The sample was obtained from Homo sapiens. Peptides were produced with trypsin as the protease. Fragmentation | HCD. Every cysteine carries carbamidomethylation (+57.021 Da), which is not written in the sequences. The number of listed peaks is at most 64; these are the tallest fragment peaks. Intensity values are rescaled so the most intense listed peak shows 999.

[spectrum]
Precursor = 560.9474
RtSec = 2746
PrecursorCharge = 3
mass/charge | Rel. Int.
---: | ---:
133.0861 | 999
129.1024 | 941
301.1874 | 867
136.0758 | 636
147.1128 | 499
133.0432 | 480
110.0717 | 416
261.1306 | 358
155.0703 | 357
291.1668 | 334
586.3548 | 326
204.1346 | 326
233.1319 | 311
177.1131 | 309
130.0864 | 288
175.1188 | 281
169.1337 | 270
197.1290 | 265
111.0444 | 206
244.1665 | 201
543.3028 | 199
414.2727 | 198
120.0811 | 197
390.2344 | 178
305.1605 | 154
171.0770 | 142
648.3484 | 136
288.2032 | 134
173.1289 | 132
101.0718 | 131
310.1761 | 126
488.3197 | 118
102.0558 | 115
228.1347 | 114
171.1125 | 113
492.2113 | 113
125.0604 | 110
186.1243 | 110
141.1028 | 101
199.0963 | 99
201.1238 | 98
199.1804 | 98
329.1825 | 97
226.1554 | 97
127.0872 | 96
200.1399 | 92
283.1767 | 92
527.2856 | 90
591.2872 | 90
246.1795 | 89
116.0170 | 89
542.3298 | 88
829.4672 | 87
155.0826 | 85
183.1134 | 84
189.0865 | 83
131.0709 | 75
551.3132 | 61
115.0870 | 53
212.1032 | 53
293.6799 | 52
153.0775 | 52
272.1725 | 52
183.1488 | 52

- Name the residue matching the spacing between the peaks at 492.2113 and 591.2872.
  It works out to 99.0759, which fits valine (V) (residue mass 99.0684).

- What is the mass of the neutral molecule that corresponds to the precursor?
  Neutral mass = 3 × (m/z − 1.00728) = 1679.820 Da.

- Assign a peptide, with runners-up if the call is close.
  #1 M[+15.9949]LSSGVCTSTVQLPGK	99%

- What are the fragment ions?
  imm(Q): 101.0718
y1-H2O+: 129.1024
y1-NH3+: 130.0864
imm(C(cam)): 133.0432
y1+: 147.1128
y2-H2O+: 186.1243
b2-CH4SO+: 197.1290
y2+: 204.1346
a2+: 233.1319
b2+: 261.1306
y3-H2O+: 283.1767
y3+: 301.1874
internal-TVQ: 329.1825
y4+: 414.2727
b5+: 492.2113
b6-CH4SO+: 527.2856
y5+: 542.3298
b6+: 591.2872
y8+: 829.4672

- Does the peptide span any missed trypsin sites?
  Zero missed sites.

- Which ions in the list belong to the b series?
  b2, b5 and b6.

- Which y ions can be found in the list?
  y1, y2, y3, y4, y5 and y8.